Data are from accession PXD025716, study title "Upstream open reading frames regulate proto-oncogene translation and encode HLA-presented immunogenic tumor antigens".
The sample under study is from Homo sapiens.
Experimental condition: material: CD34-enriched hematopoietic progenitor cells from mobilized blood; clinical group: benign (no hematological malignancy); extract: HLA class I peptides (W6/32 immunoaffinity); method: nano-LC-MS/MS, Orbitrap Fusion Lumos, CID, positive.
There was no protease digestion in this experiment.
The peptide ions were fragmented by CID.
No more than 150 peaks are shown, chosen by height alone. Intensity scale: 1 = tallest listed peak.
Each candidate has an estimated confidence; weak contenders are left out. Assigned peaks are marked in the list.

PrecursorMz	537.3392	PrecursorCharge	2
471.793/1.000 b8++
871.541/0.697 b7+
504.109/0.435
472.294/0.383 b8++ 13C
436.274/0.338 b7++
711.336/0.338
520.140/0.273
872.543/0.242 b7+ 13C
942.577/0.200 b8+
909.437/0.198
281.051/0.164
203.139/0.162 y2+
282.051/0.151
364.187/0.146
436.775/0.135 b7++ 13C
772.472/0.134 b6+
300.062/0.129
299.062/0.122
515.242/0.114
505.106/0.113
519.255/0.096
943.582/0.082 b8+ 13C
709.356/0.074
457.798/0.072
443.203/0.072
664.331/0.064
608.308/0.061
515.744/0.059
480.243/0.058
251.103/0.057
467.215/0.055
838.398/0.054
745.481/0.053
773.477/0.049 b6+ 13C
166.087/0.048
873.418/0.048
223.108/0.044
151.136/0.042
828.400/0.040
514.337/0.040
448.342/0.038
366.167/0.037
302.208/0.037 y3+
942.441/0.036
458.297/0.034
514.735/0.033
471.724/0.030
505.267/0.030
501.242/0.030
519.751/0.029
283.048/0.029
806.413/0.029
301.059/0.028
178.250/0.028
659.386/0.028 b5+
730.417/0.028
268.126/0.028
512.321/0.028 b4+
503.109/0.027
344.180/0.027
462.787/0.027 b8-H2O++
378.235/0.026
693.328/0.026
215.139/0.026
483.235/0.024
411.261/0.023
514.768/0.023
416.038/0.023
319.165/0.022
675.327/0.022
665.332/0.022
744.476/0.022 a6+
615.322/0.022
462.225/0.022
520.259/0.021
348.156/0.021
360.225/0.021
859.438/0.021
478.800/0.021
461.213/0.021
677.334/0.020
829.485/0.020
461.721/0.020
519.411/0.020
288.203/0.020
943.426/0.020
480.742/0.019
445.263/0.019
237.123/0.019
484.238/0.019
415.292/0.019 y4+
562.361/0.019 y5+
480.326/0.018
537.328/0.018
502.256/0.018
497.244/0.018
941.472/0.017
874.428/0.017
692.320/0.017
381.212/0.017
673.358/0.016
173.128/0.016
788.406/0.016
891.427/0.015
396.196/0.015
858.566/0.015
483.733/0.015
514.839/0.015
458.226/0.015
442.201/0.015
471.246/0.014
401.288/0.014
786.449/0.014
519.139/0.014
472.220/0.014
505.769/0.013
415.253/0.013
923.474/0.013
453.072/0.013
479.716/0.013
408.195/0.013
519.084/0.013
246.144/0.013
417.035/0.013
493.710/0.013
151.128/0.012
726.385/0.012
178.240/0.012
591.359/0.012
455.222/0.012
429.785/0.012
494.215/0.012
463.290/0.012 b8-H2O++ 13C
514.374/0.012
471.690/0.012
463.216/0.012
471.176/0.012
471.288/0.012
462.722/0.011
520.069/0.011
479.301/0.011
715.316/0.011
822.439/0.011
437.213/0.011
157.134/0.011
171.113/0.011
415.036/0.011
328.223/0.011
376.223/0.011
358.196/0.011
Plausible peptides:
#1 RLLEFLVAL | confident
Calculated mass: 1072.6645 Da; Error: -0.6 ppm; Explained intensity: 41%; Bond coverage: 5 of 8; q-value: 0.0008; Protein: RING finger protein 145 (RNF145, Q96MT1); Organism: Homo sapiens; Order not shown by the fragments: R1-E4
Further peaks fit a co-eluting peptide: SYLPFTEAF/2 at m/z 537.76, with y1+ = 166.087; y2+ = 237.123; b2+ = 251.103; b3+ = 364.187; y3+ = 366.167; y4+ = 467.215; b5+ = 608.308; b6+ = 709.356; y6+ = 711.336; b7+ = 838.398; b8+ = 909.437